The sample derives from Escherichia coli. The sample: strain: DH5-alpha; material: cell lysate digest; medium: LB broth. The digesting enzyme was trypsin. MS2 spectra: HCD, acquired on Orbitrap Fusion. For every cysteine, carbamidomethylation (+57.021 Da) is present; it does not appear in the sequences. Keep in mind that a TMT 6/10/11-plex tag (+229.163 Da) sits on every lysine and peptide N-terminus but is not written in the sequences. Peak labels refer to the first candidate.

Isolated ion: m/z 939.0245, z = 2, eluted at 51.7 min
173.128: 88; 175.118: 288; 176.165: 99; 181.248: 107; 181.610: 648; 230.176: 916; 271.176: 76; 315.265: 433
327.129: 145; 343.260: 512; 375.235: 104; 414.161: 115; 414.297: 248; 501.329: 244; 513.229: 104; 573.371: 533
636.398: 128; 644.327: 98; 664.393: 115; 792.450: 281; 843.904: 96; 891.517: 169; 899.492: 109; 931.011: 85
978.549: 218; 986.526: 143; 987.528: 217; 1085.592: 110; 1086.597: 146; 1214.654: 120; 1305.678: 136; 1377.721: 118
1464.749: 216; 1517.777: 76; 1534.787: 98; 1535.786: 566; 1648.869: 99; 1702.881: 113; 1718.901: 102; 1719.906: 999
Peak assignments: 175.12 (y1) | 271.18 (y2-NH3) | 315.27 (a1) | 327.13 (internal-PND) | 343.26 (b1) | 375.24 (y3) | 414.16 (internal-SPND) | 414.30 (b2) | 501.33 (b3) | 573.37 (y5) | 664.39 (b4) | 792.45 (b5) | 891.52 (b6) | 899.49 (y8) | 978.55 (b7) | 986.53 (y9) | 1085.59 (y10) | 1086.60 (y10 13C) | 1517.78 (y14-NH3) | 1534.79 (y14)
Candidate sequences:
* IASYQVSPNDVVSIR [very high]
Molecular formula: C80[13C]4H138N21[15N]O26; Calculated mass: 1876.0257 Da; Precursor error: +4.6 ppm; Intensity explained: 45%; Bonds covered: 10 of 14; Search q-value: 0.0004; From protein: Small ribosomal subunit protein uS4 (rpsD, P0A7W0); Location: 132-146; Protein's organism: Escherichia coli; Cleavage: one end was not made by the enzyme; Order taken from the database: P8-D10, S13-I14